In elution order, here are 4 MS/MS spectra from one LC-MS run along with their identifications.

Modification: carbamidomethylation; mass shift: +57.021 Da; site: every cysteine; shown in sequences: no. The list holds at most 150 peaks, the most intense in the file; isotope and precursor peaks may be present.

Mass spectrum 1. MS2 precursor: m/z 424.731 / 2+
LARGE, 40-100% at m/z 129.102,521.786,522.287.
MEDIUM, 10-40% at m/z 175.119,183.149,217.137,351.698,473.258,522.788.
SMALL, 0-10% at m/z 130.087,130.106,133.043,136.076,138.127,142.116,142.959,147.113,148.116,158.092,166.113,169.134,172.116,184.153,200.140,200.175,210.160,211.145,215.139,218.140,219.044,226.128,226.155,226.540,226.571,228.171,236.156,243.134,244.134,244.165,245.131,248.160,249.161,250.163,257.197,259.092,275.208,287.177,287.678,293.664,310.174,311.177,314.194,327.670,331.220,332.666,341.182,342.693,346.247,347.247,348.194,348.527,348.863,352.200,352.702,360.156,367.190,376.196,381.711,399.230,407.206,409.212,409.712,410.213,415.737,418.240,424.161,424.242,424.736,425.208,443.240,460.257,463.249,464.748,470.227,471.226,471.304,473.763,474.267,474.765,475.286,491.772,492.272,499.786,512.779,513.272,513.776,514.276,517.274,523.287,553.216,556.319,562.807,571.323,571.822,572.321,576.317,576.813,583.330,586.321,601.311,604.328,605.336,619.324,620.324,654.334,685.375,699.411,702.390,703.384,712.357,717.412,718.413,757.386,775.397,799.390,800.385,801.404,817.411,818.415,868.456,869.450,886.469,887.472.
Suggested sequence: MLEEAKK, probability 90%
Assignments: 129.102: y1-H2O, 130.087: y1-NH3, 130.106: y1-H2O iso1, 147.113: y1, 148.116: y1 iso1, 217.137: a2, 218.140: a2 iso1, 245.131: b2, 257.197: y2-H2O, 275.208: y2, 293.664: y5-H2O^2, 346.247: y3, 475.286: y4, 586.321: y5-H2O, 604.328: y5, 605.336: y5 iso1, 717.412: y6, 718.413: y6 iso1

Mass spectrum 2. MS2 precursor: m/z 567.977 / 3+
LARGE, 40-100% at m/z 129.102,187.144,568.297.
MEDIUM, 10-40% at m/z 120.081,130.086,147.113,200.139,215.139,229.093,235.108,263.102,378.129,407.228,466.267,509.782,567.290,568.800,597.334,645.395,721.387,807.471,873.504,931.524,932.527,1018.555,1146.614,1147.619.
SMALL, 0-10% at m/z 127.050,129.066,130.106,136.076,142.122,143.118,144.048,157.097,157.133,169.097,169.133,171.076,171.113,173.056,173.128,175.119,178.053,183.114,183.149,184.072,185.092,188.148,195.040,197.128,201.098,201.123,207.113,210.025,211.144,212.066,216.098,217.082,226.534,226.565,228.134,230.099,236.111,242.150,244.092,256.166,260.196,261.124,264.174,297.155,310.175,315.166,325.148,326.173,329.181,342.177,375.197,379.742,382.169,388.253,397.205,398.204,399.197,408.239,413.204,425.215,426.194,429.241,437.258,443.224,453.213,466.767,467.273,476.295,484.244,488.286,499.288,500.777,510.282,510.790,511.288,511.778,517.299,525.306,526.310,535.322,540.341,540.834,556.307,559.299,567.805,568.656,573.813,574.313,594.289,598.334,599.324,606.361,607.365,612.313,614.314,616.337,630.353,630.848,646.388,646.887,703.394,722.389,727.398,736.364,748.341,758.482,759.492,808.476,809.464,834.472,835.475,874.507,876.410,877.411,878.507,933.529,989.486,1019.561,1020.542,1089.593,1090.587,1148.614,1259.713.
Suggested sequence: TINNIGASPLDAKPYK, probability 99%
Assignments: 129.066: int. GA, 129.102: y1-H2O, 130.086: y1-NH3, 130.106: y1-H2O iso1, 136.076: imm(Y), 143.118: int. IG-CO, 147.113: y1, 157.097: int. SP-CO, 171.113: int. IG, 183.149: int. PL-CO, 185.092: int. SP, 187.144: a2, 188.148: a2 iso1, 197.128: b2-H2O, 200.139: int. AK, 201.098: int. NN-CO, 211.144: int. PL, 215.139: b2, 216.098: int. GAS, 228.134: int. IN, 229.093: int. NN, 230.099: int. NN iso1, 242.150: int. IGA, 261.124: int. PY, 310.175: y2, 315.166: int. DAK, 326.173: int. PLD, 329.181: b3, 342.177: int. INN, 397.205: int. PLDA, 399.197: int. NNIG, 407.228: y3, 413.204: int. SPLD, 425.215: b4-H2O, 426.194: b4-NH3, 443.224: b4, 466.267: y8^2, 466.767: y8^2 iso1, 500.777: y9-H2O^2, 509.782: y9^2, 510.282: y9^2 iso1, 525.306: int. PLDAK, 526.310: int. PLDAK iso1, 535.322: y4, 556.307: b5, 573.813: y11^2, 574.313: y11^2 iso1, 606.361: y5, 607.365: y5 iso1, 630.353: y12^2, 721.387: y6, 722.389: y6 iso1, 834.472: y7, 835.475: y7 iso1, 931.524: y8, 932.527: y8 iso1, 933.529: y8 iso2, 1018.555: y9, 1019.561: y9 iso1, 1089.593: y10, 1090.587: y10 iso1, 1146.614: y11, 1147.619: y11 iso1, 1148.614: y11 iso2

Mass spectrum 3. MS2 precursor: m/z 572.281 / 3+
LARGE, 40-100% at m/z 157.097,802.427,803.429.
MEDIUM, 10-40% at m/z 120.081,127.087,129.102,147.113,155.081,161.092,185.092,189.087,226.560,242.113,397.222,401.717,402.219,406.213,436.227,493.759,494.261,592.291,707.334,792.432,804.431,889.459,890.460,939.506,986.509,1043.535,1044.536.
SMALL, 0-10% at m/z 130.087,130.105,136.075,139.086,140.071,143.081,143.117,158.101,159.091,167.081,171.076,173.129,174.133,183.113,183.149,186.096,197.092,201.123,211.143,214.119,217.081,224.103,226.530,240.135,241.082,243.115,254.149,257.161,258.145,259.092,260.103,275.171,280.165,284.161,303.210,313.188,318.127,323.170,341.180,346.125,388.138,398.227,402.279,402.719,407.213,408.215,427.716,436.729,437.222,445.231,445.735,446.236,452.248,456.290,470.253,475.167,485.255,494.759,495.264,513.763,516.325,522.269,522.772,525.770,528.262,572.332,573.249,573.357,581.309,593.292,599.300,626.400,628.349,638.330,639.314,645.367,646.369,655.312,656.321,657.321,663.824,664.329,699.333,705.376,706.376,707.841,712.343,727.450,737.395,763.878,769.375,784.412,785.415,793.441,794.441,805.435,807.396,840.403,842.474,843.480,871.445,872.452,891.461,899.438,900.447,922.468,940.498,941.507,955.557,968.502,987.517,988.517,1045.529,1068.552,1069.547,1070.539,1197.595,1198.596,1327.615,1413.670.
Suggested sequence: TSLSEEEFFENVRK, probability 99%
Assignments: 120.081: imm(F), 129.102: y1-H2O, 130.087: y1-NH3, 130.105: y1-H2O iso1, 147.113: y1, 161.092: a2, 171.076: b2-H2O, 189.087: b2, 284.161: b3-H2O, 303.210: y2, 346.125: int. SEE, 388.138: int. EEE, 402.279: y3, 470.253: y7^2, 475.167: int. SEEE, 516.325: y4, 525.770: y8-H2O^2, 599.300: y9^2, 628.349: y5-NH3, 645.367: y5, 646.369: y5 iso1, 655.312: y10-NH3^2, 663.824: y10^2, 664.329: y10^2 iso1, 707.334: y11^2, 707.841: y11^2 iso1, 763.878: y12^2, 792.432: y6, 793.441: y6 iso1, 794.441: y6 iso2, 807.396: y13^2, 922.468: y7-NH3, 939.506: y7, 1068.552: y8, 1069.547: y8 iso1, 1197.595: y9, 1198.596: y9 iso1, 1413.670: y11
Probably mixed in: VGPSPLWMQK/2 at m/z 571.80, with 157.097: b2, 254.149: b3, 275.171: y2, 341.180: b4, 406.213: y3, 592.291: y4, 705.376: y5, 737.395: b7, 802.427: y6, 889.459: y7, 986.509: y8, 1043.535: y9

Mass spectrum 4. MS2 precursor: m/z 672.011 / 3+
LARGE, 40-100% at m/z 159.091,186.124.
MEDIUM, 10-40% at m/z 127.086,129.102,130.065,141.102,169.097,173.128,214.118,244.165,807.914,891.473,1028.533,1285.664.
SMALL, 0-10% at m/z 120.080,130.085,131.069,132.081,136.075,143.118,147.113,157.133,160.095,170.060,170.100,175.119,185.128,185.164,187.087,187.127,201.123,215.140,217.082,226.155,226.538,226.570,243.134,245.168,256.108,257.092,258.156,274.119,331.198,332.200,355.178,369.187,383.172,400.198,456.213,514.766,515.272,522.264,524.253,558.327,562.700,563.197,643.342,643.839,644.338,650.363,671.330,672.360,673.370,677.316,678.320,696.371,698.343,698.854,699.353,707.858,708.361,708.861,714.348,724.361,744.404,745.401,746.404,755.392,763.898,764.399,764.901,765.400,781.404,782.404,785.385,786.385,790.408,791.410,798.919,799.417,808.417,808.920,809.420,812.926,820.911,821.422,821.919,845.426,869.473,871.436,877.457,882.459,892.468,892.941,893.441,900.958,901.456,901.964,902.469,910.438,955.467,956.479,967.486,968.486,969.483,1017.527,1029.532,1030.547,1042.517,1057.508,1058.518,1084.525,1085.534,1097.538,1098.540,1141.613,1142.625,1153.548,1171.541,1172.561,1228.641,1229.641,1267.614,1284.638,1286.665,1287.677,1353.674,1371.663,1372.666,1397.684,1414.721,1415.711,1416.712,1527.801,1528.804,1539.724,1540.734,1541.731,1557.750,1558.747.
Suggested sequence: NVWSIEGSLHFWNLSPK, probability 99%
Assignments: 120.080: imm(F), 129.102: y1-H2O, 130.085: y1-NH3, 147.113: y1, 159.091: imm(W), 160.095: imm(W) iso1, 173.128: int. SI-CO, 186.124: a2, 187.127: a2 iso1, 201.123: int. SI, 214.118: b2, 215.140: int. IE-CO, 226.155: y2-H2O, 243.134: int. IE, 244.165: y2, 245.168: y2 iso1, 256.108: int. WS-H2O, 274.119: int. WS, 331.198: y3, 332.200: y3 iso1, 383.172: b3-NH3, 400.198: b3, 514.766: y8^2, 515.272: y8^2 iso1, 558.327: y5, 643.342: y11^2, 643.839: y11^2 iso1, 644.338: y11^2 iso2, 698.854: y12-H2O^2, 699.353: y12-H2O^2 iso1, 707.858: y12^2, 708.361: y12^2 iso1, 708.861: y12^2 iso2, 744.404: y6, 745.401: y6 iso1, 746.404: y6 iso2, 755.392: y13-H2O^2, 764.399: y13^2, 764.901: y13^2 iso1, 765.400: y13^2 iso2, 798.919: y14-H2O^2, 799.417: y14-H2O^2 iso1, 807.914: y14^2, 808.417: y14^2 iso1, 808.920: y14^2 iso2, 809.420: y14^2 iso3, 891.473: y7, 892.468: y7 iso1, 900.958: y15^2, 901.456: y15^2 iso1, 901.964: y15^2 iso2, 902.469: y15^2 iso3, 968.486: b9-H2O, 969.483: b9-H2O iso1, 1028.533: y8, 1029.532: y8 iso1, 1141.613: y9, 1142.625: y9 iso1, 1228.641: y10, 1229.641: y10 iso1, 1285.664: y11, 1286.665: y11 iso1, 1287.677: y11 iso2, 1397.684: y12-NH3, 1414.721: y12, 1527.801: y13, 1528.804: y13 iso1

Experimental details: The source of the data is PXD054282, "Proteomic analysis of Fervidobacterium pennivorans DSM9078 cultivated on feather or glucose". The sample originates from Fervidobacterium pennivorans DSM 9078. Sample details: strain: DSM 9078; genome: CP003260. The peptides come from proteins digested with trypsin. Measurements were performed with Orbitrap Exploris 480 as the instrument.